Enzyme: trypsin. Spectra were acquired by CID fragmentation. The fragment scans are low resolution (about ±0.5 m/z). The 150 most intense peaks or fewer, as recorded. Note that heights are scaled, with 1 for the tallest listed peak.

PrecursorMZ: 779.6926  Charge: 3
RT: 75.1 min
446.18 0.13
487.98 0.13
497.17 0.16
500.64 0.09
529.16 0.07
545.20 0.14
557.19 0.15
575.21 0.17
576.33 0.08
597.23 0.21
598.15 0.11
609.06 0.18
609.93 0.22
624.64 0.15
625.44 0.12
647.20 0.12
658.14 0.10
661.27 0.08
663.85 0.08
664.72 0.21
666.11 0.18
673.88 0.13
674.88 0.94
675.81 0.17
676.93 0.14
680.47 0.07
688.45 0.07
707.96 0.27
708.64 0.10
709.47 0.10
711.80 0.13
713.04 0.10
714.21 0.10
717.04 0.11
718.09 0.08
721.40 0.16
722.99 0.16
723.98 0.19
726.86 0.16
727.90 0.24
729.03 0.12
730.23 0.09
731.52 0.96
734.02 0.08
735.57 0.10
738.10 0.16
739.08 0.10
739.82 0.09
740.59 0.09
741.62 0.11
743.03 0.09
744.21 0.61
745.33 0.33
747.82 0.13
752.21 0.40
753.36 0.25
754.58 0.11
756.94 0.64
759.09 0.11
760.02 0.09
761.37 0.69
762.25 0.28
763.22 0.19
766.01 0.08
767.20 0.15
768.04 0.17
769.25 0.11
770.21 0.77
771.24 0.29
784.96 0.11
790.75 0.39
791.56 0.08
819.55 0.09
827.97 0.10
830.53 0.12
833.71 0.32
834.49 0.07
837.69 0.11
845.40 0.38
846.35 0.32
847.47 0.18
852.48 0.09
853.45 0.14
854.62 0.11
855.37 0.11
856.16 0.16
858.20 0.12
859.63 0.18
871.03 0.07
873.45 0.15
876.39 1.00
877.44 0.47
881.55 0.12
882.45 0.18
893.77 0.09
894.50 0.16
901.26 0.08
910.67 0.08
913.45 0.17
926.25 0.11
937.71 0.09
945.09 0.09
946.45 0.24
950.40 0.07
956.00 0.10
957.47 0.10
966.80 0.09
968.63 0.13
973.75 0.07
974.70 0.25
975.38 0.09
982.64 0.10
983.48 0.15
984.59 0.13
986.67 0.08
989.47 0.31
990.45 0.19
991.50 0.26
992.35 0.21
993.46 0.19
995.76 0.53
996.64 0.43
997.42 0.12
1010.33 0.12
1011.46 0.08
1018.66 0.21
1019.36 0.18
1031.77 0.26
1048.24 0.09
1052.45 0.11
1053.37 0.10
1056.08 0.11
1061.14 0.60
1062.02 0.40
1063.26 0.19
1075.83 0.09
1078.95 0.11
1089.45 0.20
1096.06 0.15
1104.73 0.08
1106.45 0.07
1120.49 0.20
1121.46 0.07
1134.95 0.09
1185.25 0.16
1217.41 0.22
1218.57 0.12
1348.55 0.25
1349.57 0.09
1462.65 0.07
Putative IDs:
- NLGAGDVNNYAQMIDDAEGLEK, probability 99%
Chemical formula: C97H153N27O38S
Error: -1.3 ppm
Share of listed intensity explained: 26%
Neutral mass: 2336.056 Da
Residues whose order the peaks leave open: N1-A4, G5-V7, N8-A11, D16-A17, G19-E21
Peaks accounted for: 446.18 y4; 575.21 y5; 761.37 y7; 876.39 y8; 989.47 y9; 1120.49 y10; 856.16 y15(2+); 991.50 y18(2+); 1089.45 b11; 545.20 b11(2+); 1217.41 b12; 1348.55 b13; 674.88 b13(2+); 731.52 b14(2+); 946.45 b18(2+); 1096.06 b21(2+); 576.33 y5 13C; 762.25 y7 13C; 877.44 y8 13C; 990.45 y9 13C; 1121.46 y10 13C; 1218.57 b12 13C; 1349.57 b13 13C